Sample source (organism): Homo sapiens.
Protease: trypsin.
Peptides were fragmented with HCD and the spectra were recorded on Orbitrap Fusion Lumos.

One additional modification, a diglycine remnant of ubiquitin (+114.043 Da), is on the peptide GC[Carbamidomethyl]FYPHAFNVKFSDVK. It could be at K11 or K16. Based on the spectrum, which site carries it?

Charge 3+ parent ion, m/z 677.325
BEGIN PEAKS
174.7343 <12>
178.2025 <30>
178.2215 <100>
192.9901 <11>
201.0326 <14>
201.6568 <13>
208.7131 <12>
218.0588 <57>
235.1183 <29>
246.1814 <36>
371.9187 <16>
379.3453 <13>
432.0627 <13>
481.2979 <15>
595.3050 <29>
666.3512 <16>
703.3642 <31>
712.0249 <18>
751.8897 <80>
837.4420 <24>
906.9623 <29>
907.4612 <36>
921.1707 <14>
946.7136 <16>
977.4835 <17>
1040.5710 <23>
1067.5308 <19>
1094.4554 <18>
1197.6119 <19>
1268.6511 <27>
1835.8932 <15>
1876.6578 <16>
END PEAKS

Result: site K11, GC[Carbamidomethyl]FYPHAFNVK[GG]FSDVK. Ion evidence (y2 at 246.1814 and y5 at 595.3050) fits K11, not K16.

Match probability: 0.99
Peak identities: b2 = 218.0588; internal PH = 235.1183; y2 = 246.1814; y5 = 595.3050; y11²⁺ = 703.3642; y12²⁺ = 751.8897; y6 = 837.4420; y14²⁺ = 906.9623; y14²⁺ 13C = 907.4612; b9 = 1094.4554; y9 = 1197.6119; y10 = 1268.6511